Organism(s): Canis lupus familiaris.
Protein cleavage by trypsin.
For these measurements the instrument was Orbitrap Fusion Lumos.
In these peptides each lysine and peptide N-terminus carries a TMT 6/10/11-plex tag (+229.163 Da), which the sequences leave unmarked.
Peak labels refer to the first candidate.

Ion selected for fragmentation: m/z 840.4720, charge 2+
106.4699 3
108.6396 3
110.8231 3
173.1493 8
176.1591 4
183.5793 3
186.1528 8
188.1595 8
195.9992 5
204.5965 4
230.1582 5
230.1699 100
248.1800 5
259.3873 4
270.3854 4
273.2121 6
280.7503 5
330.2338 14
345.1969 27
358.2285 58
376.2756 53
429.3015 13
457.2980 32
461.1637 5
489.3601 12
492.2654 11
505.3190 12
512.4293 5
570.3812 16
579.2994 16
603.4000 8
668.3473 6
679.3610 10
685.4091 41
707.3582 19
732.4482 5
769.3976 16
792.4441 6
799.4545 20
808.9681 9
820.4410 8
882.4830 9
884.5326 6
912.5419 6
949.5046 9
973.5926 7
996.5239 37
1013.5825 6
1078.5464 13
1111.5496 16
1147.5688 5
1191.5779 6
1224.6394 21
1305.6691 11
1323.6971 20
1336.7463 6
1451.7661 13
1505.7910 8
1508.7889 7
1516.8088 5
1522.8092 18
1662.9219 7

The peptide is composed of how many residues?
The peptide is 10 residues long.

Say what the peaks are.
cleaved tag (230.1699), y1 (376.2756), b1 (345.1969), b4 (707.3582), b3 (579.2994), y2 (489.3601), b2 (492.2654), a4 (679.3610), y3 (603.4000), b5 (820.4410), y6 (973.5926), b8 (1191.5779), a5 (792.4441), y4 (732.4482)

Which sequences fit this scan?
DFSQLQENLK
Est. probability: 0.99

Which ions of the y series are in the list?
y1, y2, y3, y4 and y6.

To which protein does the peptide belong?
Cell division cycle and apoptosis regulator protein 1 (CCAR1, A0A8C0Q492), residues 1135 to 1144.